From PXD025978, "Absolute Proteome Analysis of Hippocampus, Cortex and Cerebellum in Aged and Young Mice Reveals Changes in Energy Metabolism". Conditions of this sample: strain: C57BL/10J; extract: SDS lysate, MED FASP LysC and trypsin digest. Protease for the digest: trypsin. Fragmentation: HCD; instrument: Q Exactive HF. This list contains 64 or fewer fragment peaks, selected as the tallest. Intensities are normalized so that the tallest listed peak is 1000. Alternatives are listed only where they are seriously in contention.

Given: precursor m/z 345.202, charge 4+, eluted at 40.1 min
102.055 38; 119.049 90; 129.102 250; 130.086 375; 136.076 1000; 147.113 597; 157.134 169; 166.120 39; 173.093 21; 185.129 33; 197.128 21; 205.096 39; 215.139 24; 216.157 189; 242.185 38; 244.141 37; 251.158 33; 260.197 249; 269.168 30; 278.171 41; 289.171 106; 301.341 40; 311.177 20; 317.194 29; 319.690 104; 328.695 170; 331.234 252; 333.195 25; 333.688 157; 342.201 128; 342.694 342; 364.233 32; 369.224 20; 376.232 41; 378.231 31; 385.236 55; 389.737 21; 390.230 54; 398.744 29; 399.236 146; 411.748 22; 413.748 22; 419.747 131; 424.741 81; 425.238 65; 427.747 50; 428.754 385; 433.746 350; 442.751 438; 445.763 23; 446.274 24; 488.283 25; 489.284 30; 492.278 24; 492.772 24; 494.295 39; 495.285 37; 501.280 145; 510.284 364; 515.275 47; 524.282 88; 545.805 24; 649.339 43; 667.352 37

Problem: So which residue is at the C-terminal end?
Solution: That is lysine (K).

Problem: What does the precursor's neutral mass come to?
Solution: The m/z less the proton mass (1.00728), all multiplied by 4, is 1376.779 Da.

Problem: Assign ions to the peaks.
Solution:
a1: 102.055
y1-H2O: 129.102
y1-NH3: 130.086
immonium Y: 136.076
y1: 147.113
AI-CO internal: 157.134
y3(2+): 166.120
AI internal: 185.129
a2: 215.139
y2-H2O: 242.185
y2: 260.197
b4-H2O(2+): 269.168
b4(2+): 278.171
y3: 331.234
b5-H2O(2+): 333.688
b5(2+): 342.694
b6-H2O(2+): 390.230
b3: 399.236
b7-H2O(2+): 433.746
b7(2+): 442.751
y4: 494.295
b8-H2O(2+): 515.275
b8(2+): 524.282
b5-NH3: 667.352

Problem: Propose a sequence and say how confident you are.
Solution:
1. ELRREISYAIK, very high

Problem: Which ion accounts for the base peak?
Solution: The peak at m/z 136.076 comes from immonium Y, that is, the immonium ion of tyrosine.